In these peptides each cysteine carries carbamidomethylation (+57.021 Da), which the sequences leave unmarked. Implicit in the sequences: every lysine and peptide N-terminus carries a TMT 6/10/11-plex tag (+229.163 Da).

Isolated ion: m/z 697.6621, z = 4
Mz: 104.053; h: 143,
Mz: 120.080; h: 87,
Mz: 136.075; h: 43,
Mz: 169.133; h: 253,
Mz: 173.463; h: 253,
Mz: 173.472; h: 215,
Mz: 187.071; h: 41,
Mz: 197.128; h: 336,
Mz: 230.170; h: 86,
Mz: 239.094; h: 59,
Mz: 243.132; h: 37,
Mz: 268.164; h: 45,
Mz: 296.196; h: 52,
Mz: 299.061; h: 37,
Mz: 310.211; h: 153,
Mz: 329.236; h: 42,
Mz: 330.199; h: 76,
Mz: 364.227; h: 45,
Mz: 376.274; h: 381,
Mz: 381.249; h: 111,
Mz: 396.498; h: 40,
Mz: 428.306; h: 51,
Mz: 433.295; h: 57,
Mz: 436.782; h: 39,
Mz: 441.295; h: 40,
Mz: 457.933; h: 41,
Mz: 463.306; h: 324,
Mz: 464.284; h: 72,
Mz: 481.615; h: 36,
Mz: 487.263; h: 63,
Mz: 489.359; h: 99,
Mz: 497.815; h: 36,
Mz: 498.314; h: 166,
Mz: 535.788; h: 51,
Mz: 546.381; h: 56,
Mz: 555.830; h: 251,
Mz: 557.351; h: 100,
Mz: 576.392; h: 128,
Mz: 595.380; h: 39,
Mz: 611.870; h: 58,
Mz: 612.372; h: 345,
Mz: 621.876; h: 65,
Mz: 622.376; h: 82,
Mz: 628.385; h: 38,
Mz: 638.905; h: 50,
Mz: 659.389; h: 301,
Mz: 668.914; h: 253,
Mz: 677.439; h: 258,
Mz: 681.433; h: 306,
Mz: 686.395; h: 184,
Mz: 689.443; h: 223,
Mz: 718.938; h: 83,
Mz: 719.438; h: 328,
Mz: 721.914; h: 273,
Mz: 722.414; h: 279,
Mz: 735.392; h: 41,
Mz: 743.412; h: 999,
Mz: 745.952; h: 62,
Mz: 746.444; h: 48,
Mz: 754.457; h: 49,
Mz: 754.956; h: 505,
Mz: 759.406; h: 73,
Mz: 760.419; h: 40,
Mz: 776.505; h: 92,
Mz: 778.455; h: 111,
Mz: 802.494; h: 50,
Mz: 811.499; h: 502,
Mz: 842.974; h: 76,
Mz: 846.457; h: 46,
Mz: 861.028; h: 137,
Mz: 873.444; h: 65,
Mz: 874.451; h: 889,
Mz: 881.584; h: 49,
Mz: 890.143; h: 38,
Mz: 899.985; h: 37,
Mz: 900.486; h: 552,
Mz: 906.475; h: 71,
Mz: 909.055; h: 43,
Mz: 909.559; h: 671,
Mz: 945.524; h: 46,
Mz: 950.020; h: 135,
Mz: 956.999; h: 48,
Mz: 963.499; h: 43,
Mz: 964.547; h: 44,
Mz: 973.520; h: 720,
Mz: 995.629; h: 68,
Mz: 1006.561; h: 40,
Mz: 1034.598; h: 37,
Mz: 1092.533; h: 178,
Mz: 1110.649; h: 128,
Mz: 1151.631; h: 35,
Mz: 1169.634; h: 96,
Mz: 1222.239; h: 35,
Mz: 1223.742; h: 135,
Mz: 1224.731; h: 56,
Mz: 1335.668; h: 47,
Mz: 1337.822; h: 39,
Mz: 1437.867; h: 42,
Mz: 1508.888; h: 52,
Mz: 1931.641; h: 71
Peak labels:
y1	376.274
y2	463.306
y3	576.392
y4	677.439
y5	776.505
b4 2+	436.782
b7 2+	557.351
b8 2+	621.876
b9 2+	686.395
b10 2+	721.914
b11 2+	778.455
b12 2+	842.974
b13 2+	900.486
b14 2+	950.020
b15 2+	1006.561
b8-H2O	1224.731
tag ion	230.170
b8 2+ 13C	622.376
b10 2+ 13C	722.414
Top hit: IKGDAGLEEALEDVLVTLSK (99%)
Mods: only the fixed ones | Elemental formula: C116[13C]12H218N25[15N]3O39 | From protein: DUF1941 family protein (CTHT_0070050, G0SHH6) | Position in protein: 633-652 | Observed mass: 2786.619 Da

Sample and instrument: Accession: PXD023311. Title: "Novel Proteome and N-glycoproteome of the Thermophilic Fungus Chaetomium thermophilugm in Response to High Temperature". Sample from Thermochaetoides thermophila. The peptides come from proteins digested with trypsin. Recorded with HCD fragmentation (instrument: Q Exactive Plus).